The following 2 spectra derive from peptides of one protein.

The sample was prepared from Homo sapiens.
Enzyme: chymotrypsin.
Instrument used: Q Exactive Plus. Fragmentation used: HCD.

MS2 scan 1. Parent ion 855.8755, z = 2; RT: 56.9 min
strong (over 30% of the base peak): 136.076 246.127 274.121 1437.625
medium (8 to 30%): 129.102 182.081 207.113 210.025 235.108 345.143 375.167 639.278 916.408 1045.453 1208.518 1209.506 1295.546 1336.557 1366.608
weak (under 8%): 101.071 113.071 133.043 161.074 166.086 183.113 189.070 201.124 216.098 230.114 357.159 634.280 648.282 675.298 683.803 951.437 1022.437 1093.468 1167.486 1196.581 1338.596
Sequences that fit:
* C[Carbamidomethyl]ITQYERESQAYY - very strong
Peak labels: immonium Q = 101.07 | a1 = 133.04 | immonium Y = 136.08 | y1 = 182.08 | int. AY-CO = 207.11 | int. SQ = 216.10 | int. TQ = 230.11 | int. AY = 235.11 | a2 = 246.13 | b2 = 274.12 | y2 = 345.14 | b3-H2O = 357.16 | b3 = 375.17 | b10-H2O++ = 639.28 | b10++ = 648.28 | b11-NH3++ = 675.30 | b11++ = 683.80 | y7 = 916.41 | b7 = 951.44 | y8 = 1045.45 | y9 = 1208.52 | b10 = 1295.55 | y10 = 1336.56 | b11 = 1366.61 | y11 = 1437.63

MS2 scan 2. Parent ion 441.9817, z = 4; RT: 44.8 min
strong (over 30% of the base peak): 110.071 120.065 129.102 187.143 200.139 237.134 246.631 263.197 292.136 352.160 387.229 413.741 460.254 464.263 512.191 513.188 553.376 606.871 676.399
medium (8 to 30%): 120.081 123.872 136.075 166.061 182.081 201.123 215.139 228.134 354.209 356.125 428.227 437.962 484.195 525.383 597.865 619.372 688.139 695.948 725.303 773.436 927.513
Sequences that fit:
* VHDC[Carbamidomethyl]VNITIKQHTVT - very strong
Peak labels: immonium H = 110.07 | y1 = 120.07 | y2-H2O = 201.12 | b2 = 237.13 | b3 = 352.16 | y7++ = 413.74 | y8++ = 464.26 | a4 = 484.20 | b4 = 512.19 | b6 = 725.30

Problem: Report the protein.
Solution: Major prion protein (PRNP, P04156).

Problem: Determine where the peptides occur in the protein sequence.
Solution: VHDCVNITIKQHTVT (176-190), CITQYERESQAYY (214-226).

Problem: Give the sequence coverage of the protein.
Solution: Coverage = 28/253 residues = 11%.